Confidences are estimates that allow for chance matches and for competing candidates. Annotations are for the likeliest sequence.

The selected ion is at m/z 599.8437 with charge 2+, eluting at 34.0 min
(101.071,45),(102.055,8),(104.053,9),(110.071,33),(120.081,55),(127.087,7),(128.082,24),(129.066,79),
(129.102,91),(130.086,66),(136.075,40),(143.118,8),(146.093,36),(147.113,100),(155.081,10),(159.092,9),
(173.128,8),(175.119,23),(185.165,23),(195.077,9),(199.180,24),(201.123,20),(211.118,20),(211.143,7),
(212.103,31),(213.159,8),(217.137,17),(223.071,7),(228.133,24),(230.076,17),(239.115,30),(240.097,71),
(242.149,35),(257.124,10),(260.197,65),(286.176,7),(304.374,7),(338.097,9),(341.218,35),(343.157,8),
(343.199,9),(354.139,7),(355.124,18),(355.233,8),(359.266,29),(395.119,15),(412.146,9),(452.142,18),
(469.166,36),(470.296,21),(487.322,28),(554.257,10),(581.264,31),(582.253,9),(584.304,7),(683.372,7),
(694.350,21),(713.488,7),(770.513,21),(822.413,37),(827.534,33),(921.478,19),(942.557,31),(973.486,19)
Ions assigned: y1+ 147.113 | y2+ 260.197 | y3+ 359.266 | y4+ 487.322 | y6+ 713.488 | y7+ 770.513 | y8+ 827.534 | y9+ 942.557 | b2+ 257.124 | y1-H2O+ 129.102 | y1-NH3+ 130.086 | y4-NH3+ 470.296 | b2-H2O+ 239.115 | b2-NH3+ 240.097 | b3-H2O+ 354.139 | b3-NH3+ 355.124 | b4-NH3+ 412.146 | b5-NH3+ 469.166 | b6-H2O+ 581.264 | b6-NH3+ 582.253 | b7-H2O+ 694.350 | b8-H2O+ 822.413 | b9-H2O+ 921.478 | a1+ 101.071 | int. VL-CO 185.165 | int. VL 213.159 | int. QV 228.133 | int. DGG 230.076 | int. IQ 242.149 | int. IQV 341.218 | int. IIQ 355.233
Sequences that fit: {"QQDGGIIQVLK": "99%"}
Modified residues: none
Formula: C52H91N15O17
Bonds covered: 8 of 10
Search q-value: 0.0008

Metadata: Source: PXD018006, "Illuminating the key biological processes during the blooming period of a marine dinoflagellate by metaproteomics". Organism(s): Prorocentrum donghaiense. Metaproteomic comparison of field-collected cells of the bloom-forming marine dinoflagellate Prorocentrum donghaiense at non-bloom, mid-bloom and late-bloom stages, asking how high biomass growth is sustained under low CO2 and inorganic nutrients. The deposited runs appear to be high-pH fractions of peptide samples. Conditions of this sample: material: cells (field phytoplankton); setting: coastal sea, dinoflagellate bloom area; extract: tryptic peptides, high-pH reversed-phase fraction. Digested with trypsin. The instrument in this experiment was Q Exactive HF; ions were fragmented by HCD.